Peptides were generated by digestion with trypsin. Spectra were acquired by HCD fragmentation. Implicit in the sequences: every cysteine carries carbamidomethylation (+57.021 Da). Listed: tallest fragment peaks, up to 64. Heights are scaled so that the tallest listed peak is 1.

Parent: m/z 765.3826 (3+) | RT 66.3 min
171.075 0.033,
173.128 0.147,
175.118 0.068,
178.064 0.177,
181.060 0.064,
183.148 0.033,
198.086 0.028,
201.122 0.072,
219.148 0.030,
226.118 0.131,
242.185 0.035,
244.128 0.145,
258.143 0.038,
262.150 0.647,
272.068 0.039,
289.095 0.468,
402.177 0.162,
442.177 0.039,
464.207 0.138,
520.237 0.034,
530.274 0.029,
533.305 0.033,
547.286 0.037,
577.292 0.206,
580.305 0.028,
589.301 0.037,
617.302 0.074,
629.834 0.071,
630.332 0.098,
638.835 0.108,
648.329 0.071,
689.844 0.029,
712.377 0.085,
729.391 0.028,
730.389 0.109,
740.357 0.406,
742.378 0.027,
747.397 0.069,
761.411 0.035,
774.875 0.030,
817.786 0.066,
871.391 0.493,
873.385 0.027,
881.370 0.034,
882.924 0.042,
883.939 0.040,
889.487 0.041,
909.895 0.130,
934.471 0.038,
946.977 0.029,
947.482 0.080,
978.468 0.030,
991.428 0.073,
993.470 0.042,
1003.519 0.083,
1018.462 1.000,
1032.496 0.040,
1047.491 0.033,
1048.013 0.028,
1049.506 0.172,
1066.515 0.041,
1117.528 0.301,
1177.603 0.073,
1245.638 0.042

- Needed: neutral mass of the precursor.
  2293.126 Da, the result of (m/z minus 1.00728) times 3.

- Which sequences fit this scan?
  CQLKSLGFDKVFMYLSDSR
Probability: 0.99
Other candidates: none

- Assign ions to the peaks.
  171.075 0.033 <?>,
173.128 0.147 <internal SL-CO>,
175.118 0.068 <y1>,
178.064 0.177 <?>,
181.060 0.064 <?>,
183.148 0.033 <?>,
198.086 0.028 <?>,
201.122 0.072 <internal SL>,
219.148 0.030 <?>,
226.118 0.131 <?>,
242.185 0.035 <internal LK>,
244.128 0.145 <internal DK>,
258.143 0.038 <internal SLG>,
262.150 0.647 <y2>,
272.068 0.039 <b2-NH3>,
289.095 0.468 <b2>,
402.177 0.162 <b3>,
442.177 0.039 <internal FMY>,
464.207 0.138 <y4>,
520.237 0.034 <?>,
530.274 0.029 <b4>,
533.305 0.033 <?>,
547.286 0.037 <?>,
577.292 0.206 <y5>,
580.305 0.028 <b10-H2O++>,
589.301 0.037 <b10++>,
617.302 0.074 <b5>,
629.834 0.071 <b11-H2O++>,
630.332 0.098 <b11-NH3++>,
638.835 0.108 <b11++>,
648.329 0.071 <?>,
689.844 0.029 <?>,
712.377 0.085 <b12++>,
729.391 0.028 <?>,
730.389 0.109 <b6>,
740.357 0.406 <y6>,
742.378 0.027 <?>,
747.397 0.069 <?>,
761.411 0.035 <?>,
774.875 0.030 <?>,
817.786 0.066 <?>,
871.391 0.493 <y7>,
873.385 0.027 <?>,
881.370 0.034 <?>,
882.924 0.042 <y15++>,
883.939 0.040 <?>,
889.487 0.041 <?>,
909.895 0.130 <?>,
934.471 0.038 <b8>,
946.977 0.029 <y16++>,
947.482 0.080 <?>,
978.468 0.030 <?>,
991.428 0.073 <?>,
993.470 0.042 <?>,
1003.519 0.083 <y17++>,
1018.462 1.000 <y8>,
1032.496 0.040 <?>,
1047.491 0.033 <?>,
1048.013 0.028 <?>,
1049.506 0.172 <b9>,
1066.515 0.041 <?>,
1117.528 0.301 <y9>,
1177.603 0.073 <b10>,
1245.638 0.042 <y10>

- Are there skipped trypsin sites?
  The sequence shows 2: after K4 and K10.

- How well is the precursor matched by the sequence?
  A theoretical m/z of 765.3818 puts the error at +1.1 ppm.